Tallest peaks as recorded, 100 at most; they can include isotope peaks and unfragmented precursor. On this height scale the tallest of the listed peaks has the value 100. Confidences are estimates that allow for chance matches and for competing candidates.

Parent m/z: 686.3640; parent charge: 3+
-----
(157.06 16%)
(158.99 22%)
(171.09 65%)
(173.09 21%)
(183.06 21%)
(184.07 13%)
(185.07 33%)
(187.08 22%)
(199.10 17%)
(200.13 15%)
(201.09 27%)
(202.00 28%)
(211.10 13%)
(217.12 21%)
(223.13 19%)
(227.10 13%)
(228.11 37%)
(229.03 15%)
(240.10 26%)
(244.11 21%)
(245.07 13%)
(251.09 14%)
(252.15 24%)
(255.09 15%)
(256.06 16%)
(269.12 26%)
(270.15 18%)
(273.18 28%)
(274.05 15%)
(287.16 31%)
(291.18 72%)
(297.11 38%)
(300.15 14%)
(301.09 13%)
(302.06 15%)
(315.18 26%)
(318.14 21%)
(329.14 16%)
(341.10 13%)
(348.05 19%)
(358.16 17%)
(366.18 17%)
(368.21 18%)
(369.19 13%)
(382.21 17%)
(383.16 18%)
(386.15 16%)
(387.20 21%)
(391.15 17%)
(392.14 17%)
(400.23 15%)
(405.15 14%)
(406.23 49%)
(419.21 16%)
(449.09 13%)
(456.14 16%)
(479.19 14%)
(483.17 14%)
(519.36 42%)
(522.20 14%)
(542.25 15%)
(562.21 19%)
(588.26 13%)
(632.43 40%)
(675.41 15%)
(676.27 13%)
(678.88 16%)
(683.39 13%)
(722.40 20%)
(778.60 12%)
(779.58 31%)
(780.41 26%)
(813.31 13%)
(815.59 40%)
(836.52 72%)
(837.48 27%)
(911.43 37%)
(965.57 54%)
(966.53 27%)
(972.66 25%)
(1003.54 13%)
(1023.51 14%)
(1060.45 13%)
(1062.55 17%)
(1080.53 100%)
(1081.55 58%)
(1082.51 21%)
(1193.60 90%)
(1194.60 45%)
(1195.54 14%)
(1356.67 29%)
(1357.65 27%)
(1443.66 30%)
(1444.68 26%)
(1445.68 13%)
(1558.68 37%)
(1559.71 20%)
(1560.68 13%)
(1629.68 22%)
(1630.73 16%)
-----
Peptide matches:
  LGGSLADSYLDEGFLLDK(+8.01)K(+8.01) (confidence 99%)
Modified residues: a heavy SILAC label on K18 and a heavy SILAC label on K19 | Elemental formula: C80[13C]12H145N17[15N]4O31 | Theoretical neutral mass: 2056.0699 Da | Precursor mass error: +0.1 ppm | Intensity explained: 50% | Bond coverage: 17 of 18 | Source protein: T-complex protein 1 subunit beta (CCT2, P78371) | Residues: 205-223 | Organism: Homo sapiens | Precursor neutral mass: 2056.070 Da
Peak annotations: 171.09 b2, 228.11 b3, 273.18 y2-H2O, 287.16 a4, 291.18 y2, 297.11 b4-H2O, 315.18 b4, 400.23 a5, 406.23 y3, 519.36 y4, 632.43 y5, 678.88 y11^2+, 722.40 y12^2+, 779.58 y6, 815.59 y14^2+, 836.52 y7, 837.48 y7 isotope, 965.57 y8, 966.53 y8 isotope, 972.66 y18^2+, 1080.53 y9, 1081.55 y9 isotope, 1193.60 y10, 1194.60 y10 isotope, 1356.67 y11, 1357.65 y11 isotope, 1443.66 y12, 1444.68 y12 isotope, 1558.68 y13, 1559.71 y13 isotope

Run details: The sample was obtained from Homo sapiens. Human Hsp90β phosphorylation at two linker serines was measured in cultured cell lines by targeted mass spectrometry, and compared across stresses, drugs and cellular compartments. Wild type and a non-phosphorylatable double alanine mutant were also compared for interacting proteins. Acquisition instrument: Orbitrap Fusion. Expect fragment mass errors of up to 0.5 m/z.